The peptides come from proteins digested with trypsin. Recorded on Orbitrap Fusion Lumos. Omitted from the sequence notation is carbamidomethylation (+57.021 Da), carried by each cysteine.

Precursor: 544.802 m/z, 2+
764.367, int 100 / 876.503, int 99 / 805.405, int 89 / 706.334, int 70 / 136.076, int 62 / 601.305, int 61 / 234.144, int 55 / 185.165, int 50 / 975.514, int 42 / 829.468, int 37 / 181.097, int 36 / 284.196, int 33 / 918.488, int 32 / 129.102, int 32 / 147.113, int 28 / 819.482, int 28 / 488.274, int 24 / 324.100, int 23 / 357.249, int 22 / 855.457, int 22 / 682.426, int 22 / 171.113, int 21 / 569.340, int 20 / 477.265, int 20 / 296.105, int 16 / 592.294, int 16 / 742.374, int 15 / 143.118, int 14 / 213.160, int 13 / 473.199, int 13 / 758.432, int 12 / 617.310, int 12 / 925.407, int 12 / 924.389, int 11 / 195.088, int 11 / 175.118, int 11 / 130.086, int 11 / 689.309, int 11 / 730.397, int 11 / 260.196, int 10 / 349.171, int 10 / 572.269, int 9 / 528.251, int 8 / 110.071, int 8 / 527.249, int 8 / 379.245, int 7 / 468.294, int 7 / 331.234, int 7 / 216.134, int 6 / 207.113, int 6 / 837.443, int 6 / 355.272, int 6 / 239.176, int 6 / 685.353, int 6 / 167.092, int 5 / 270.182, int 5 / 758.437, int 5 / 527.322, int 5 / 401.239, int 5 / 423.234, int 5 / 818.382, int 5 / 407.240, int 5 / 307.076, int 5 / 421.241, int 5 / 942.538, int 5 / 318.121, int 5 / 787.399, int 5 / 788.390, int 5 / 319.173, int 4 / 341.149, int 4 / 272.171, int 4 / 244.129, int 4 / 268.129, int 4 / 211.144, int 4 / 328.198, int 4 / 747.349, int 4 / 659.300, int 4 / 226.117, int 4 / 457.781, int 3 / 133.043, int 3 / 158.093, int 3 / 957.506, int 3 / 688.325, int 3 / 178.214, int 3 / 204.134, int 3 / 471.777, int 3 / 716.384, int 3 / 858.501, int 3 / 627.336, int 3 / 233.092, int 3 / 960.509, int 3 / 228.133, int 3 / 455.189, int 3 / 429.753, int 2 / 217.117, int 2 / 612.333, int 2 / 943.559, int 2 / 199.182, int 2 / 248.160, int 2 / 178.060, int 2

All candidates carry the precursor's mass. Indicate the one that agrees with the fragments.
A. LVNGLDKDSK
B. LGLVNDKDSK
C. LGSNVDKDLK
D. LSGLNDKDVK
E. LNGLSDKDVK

B. b and y ions with a match: 9 for A, 13 for B, 5 for C, 2 for D and 3 for E.

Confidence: 99%
Fragment ions: {"y1": 147.113, "y2": 234.144, "y3": 349.171, "y4": 477.265, "y5": 592.294, "y6": 706.334, "y7": 805.405, "y8": 918.488, "y9": 975.514, "b2": 171.113, "b3": 284.196, "b6": 612.333, "b8": 855.457, "y1-18": 129.102, "y1-17": 130.086, "y2-18": 216.134, "y2-17": 217.117, "y6-18": 688.325, "y6-17": 689.309, "y7-18": 787.399, "y9-18": 957.506, "b8-18": 837.443, "a2": 143.118, "int. GLV": 270.182, "int. NDKD": 473.199}